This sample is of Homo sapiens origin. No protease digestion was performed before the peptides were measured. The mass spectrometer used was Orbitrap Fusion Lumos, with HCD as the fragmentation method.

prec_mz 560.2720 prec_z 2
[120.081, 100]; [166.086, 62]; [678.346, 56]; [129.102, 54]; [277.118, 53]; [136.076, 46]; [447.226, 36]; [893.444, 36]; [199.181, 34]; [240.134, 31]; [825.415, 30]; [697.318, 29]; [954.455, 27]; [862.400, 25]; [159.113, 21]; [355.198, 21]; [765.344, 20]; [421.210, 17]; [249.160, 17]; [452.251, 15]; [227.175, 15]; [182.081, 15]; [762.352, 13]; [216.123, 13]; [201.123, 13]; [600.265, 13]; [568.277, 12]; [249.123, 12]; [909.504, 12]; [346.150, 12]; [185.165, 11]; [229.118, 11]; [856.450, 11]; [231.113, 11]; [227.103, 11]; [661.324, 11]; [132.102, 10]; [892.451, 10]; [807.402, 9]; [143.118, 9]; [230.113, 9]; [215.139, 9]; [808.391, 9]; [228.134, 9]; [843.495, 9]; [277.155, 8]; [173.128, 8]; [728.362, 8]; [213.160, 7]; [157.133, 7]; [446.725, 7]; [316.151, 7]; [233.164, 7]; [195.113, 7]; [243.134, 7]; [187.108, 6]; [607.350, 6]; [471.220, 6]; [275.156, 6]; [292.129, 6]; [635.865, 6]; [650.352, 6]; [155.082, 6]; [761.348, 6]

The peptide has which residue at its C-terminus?
It is phenylalanine (F).

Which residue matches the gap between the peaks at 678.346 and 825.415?
Taking the difference yields 147.069, in agreement with phenylalanine (F), residue mass 147.068.

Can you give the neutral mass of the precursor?
First m/z − 1.00728, then × 2: 1118.529 Da.

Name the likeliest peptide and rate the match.
KEPPPEFEF (very strong)

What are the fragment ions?
* 120.081 = imm F
* 166.086 = y1
* 195.113 = internal PP
* 227.103 = internal EP
* 240.134 = b2-H2O
* 275.156 = b5^2
* 277.118 = y2-H2O
* 355.198 = b3
* 421.210 = internal EPPP
* 452.251 = b4
* 471.220 = internal PPEF
* 568.277 = internal PPPEF
* 600.265 = internal PPEFE
* 650.352 = a6
* 661.324 = b6-NH3
* 678.346 = b6
* 697.318 = internal PPPEFE
* 765.344 = y6
* 807.402 = b7-H2O
* 808.391 = b7-NH3
* 825.415 = b7
* 862.400 = y7
* 954.455 = b8

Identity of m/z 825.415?
The peak at m/z 825.415 is b7: the first 7 residues (KEPPPEF), charge 1+.